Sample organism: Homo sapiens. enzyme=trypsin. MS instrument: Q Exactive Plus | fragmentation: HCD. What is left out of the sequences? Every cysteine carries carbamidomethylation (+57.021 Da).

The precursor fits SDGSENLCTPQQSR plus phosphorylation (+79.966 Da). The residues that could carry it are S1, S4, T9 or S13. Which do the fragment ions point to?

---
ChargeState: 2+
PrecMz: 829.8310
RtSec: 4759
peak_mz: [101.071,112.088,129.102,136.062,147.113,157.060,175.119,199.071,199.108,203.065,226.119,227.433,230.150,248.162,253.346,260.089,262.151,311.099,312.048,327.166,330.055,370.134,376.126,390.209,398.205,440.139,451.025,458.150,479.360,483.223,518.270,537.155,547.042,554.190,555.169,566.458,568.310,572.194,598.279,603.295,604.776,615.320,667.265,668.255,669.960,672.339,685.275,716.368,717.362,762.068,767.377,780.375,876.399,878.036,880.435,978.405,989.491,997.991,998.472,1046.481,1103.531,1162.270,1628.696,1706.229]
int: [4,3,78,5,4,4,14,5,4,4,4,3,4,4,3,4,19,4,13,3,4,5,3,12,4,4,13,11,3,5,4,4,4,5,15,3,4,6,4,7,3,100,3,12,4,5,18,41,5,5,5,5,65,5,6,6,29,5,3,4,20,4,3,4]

Modification site S4, peptide SDGS[Phospho]ENLCTPQQSR. S4 fits b2 at 203.065 and b3 at 260.089; the alternative, S1, fails to. The modification must be on S4, not on T9, to fit y6 at 716.368, y7 at 876.399 and y8 at 989.491. Putting the modification on S4 matches y5 at 615.320, y6 at 716.368 and y7 at 876.399; putting it on S13 does not.

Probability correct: 99%
What each peak is:
ion	m/z
y5	615.320
y7	876.399
y6	716.368
y8	989.491
y9	1103.531
y2	262.151
b7-H3PO4	685.275
y1	175.119
y3	390.209
b5-H3PO4	458.150
b6-H3PO4	572.194
int. TP	199.108
int. PQ	226.119
imm. Q	101.071
b3	260.089
y4	518.270
b2	203.065
imm. R-NH3	112.088
int. TPQ	327.166